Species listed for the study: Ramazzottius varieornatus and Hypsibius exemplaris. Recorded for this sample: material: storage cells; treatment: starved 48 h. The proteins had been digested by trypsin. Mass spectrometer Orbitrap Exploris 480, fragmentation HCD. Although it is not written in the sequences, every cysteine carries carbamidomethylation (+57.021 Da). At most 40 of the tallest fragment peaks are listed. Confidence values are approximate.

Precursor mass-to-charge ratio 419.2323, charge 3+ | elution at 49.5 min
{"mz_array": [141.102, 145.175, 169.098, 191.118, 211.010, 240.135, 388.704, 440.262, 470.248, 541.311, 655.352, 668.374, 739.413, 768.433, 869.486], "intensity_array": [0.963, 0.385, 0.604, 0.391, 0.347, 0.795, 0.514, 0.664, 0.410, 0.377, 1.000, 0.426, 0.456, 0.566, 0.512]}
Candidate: PAAFTINTHGVK
Posterior probability: 0.99
Competing matches: -
Modified residues: none; Monoisotopic mass: 1254.6721 Da; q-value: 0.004; Source protein: Filamin-A (BV898_02899, A0A1W0X6M3); Protein positions: 2457-2468; Species: Hypsibius exemplaris
Ions assigned: a2 = 141.102; b2 = 169.098; b3 = 240.135; y4 = 440.262; y5 = 541.311; y6 = 655.352; y7 = 768.433; y8 = 869.486